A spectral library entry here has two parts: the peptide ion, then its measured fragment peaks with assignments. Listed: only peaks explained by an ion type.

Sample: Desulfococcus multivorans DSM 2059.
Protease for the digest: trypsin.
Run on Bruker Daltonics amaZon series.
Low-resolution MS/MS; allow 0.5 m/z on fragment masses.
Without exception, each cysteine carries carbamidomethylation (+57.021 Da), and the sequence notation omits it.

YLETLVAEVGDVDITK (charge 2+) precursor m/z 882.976
{361.26, 7%} "y3";{476.26, 72%} "y4";{620.38, 10%} "b5";{690.41, 47%} "y6";{702.40, 4%} "b6-NH3";{719.46, 10%} "b6";{747.43, 64%} "y7";{846.53, 18%} "y8";{874.39, 41%} "parent-H2O 2+";{902.44, 10%} "b8-NH3";
{919.49, 39%} "b8";{957.48, 18%} "y9-H2O";{975.52, 65%} "y9";{1000.52, 46%} "b9-H2O";{1018.54, 100%} "b9";{1028.62, 10%} "y10-H2O";{1046.53, 62%} "y10";{1057.56, 4%} "b10-H2O";{1058.50, 3%} "b10-H2O isotope";{1075.59, 11%} "b10";
{1145.72, 20%} "y11";{1190.64, 7%} "b11";{1271.70, 11%} "b12-H2O";{1289.81, 9%} "b12";{1404.79, 6%} "b13";{1517.80, 22%} "b14"
How sure: 0.99

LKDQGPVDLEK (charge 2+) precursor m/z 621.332
{242.01, 28%} "b2";{357.20, 34%} "b3";{389.23, 73%} "y3";{485.21, 17%} "b4";{504.24, 26%} "y4";{603.22, 17%} "y5";{612.33, 69%} "parent-H2O 2+";{682.41, 11%} "y6-H2O";{700.47, 41%} "y6";{701.49, 13%} "y6 isotope";
{738.29, 14%} "b7";{757.55, 35%} "y7";{853.41, 100%} "b8";{854.40, 20%} "b8 isotope";{868.52, 32%} "y8-NH3";{869.55, 12%} "y8-NH3 isotope";{885.46, 32%} "y8";{886.41, 14%} "y8 isotope";{1000.58, 44%} "y9"
How sure: 0.99

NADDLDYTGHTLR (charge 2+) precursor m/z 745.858
{301.01, 3%} "b3";{416.09, 3%} "b4";{526.34, 2%} "y4";{583.31, 4%} "y5";{584.35, 1%} "y5 isotope";{595.75, 3%} "y10 2+";{644.28, 5%} "b6";{688.77, 2%} "y12 2+";{736.86, 100%} "parent-H2O 2+";{847.45, 7%} "y7";
{848.48, 4%} "y7 isotope";{962.43, 3%} "y8";{1316.55, 2%} "b12"
How sure: 0.99

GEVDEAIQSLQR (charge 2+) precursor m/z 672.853
{303.09, 22%} "y2";{416.10, 9%} "y3";{503.27, 39%} "y4";{601.23, 22%} "b6";{631.28, 54%} "y5";{663.75, 100%} "parent-H2O 2+";{714.28, 45%} "b7";{744.38, 9%} "y6";{815.47, 20%} "y7";{824.42, 8%} "b8-H2O";
{842.40, 44%} "b8";{1042.46, 15%} "b10";{1170.51, 10%} "b11"
How sure: 0.99